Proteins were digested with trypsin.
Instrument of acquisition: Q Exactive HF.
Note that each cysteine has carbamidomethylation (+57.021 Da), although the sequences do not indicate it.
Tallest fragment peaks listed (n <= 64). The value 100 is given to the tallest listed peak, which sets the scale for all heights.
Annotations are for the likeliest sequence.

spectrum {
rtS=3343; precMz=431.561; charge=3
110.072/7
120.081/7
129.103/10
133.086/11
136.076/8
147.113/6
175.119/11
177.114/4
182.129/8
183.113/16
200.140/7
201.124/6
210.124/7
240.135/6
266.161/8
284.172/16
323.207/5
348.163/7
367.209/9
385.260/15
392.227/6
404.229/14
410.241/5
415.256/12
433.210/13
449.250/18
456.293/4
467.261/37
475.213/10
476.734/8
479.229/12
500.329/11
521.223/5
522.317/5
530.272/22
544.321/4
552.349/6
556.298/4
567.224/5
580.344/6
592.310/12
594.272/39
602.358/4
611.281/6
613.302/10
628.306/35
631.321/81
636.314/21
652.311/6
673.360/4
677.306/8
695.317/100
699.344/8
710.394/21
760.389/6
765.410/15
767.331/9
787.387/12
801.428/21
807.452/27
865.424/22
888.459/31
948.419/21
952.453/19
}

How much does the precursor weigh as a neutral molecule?
1291.661 Da; that is (m/z − 1.00728) times 3.

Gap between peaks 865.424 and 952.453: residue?
Measured gap 87.029 versus residue mass 87.032: a match to serine (S).

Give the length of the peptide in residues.
11 residues.

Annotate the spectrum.
y1 +K	147.11
y2 +H	284.17
y4 +YM(ox)	594.27
y5 +T	695.32
y5^2	348.16
y7 +GI	865.42
y7^2	433.21
y8 +S	952.45
y8^2	476.73
y1-H2O	129.10
y2-H2O	266.16
y3-CH4SO	367.21
y4-CH4SO	530.27
y5-CH4SO	631.32
y5-H2O	677.31
y7-CH4SO	801.43
y8-CH4SO	888.46
b2-H2O	210.12
b3-H2O	323.21
b4-H2O	410.24
b5-H2O	467.26
b6-H2O	580.34
a2	200.14
Imm-H	110.07
Imm-Y	136.08

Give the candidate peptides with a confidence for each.
QVLSGITYM(ox)HK
Confidence: 0.99

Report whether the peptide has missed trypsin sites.
None were missed.

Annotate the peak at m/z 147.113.
Ion: y1. m/z: 147.113. Corresponds to the last residue (K), charge 1+.